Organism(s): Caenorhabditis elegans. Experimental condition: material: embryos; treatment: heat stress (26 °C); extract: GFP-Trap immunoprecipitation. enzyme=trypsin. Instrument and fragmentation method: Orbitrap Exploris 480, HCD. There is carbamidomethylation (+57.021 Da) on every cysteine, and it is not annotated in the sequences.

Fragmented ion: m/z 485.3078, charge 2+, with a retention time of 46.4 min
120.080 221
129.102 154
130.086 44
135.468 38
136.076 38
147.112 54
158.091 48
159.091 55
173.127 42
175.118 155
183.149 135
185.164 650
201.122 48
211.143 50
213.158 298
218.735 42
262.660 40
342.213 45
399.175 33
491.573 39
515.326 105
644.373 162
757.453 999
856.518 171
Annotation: {"175.118": "y1", "515.326": "y4", "644.373": "y5", "757.453": "y6", "856.518": "y7", "213.158": "b2", "158.091": "y1-NH3", "185.164": "a2"}
Match: IVLENLIR
How sure: 99%
Next best: none
PTMs: none
Formula: C44H80N12O12
Intensity explained: 71%
Bond coverage: 5 of 7
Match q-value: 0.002
From protein: RING-type E3 ubiquitin transferase (CELE_Y75B8A.19, Q9XW67)
Residues: 57-64
Taxon: Caenorhabditis elegans